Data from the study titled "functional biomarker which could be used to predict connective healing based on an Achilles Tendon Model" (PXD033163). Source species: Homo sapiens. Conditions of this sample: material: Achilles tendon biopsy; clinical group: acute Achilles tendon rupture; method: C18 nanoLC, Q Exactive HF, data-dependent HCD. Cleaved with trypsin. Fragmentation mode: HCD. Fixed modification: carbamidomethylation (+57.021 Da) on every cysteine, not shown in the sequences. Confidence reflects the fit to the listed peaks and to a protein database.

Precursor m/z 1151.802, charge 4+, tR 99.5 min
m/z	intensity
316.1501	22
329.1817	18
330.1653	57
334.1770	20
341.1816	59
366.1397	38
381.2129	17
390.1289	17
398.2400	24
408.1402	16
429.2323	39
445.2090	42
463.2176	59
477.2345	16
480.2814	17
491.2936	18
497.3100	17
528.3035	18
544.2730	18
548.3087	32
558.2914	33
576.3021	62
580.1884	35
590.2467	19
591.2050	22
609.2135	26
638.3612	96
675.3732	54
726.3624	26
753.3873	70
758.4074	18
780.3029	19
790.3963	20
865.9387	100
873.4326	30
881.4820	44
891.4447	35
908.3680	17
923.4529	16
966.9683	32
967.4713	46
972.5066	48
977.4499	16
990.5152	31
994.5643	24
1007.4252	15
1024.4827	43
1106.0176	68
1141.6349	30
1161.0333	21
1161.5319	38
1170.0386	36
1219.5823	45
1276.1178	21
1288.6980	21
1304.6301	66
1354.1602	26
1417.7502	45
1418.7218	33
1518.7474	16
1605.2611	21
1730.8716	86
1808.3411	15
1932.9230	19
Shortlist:
  FVSEIVDTVYEDGDSIQVGLVQYN[+0.9840]SDPTDEFFLKDFSTKR | 98%
Modified residues: deamidation on N24
Calculated monoisotopic mass: 4603.1806 Da
Share of listed intensity explained: 79%
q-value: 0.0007
Protein match: Collagen alpha-3(VI) chain (COL6A3, P12111)
Species: Homo sapiens
Residues whose order the peaks leave open: F1-S3, Y10-Q17, P27-D29, S37-R40
Ions assigned:
316.1501,internal VSE
329.1817,internal SIQ
330.1653,internal SEI
334.1770,b3
381.2129,y9(3+)
390.1289,internal YED-18
398.2400,internal IQVG
408.1402,internal YED
429.2323,internal VSEI
445.2090,b4-18
463.2176,b4
491.2936,y4
548.3087,a5
558.2914,b5-18
576.3021,b5
590.2467,internal PTDEF
638.3612,y5
675.3732,b6
753.3873,y6
790.3963,b7
865.9387,y14(2+)
873.4326,b8-18
881.4820,y7
891.4447,b8
923.4529,y15(2+)
966.9683,y16(2+)
967.4713,y16(2+) iso1
972.5066,b9-18
990.5152,b9
994.5643,y8
1024.4827,y17(2+)
1106.0176,y18(2+)
1141.6349,y9
1161.0333,y19-18(2+)
1161.5319,y19-17(2+)
1170.0386,y19(2+)
1219.5823,y20(2+)
1276.1178,y21(2+)
1288.6980,y10
1304.6301,y22(2+)
1354.1602,y23(2+)
1417.7502,y11
1730.8716,y14
1932.9230,y16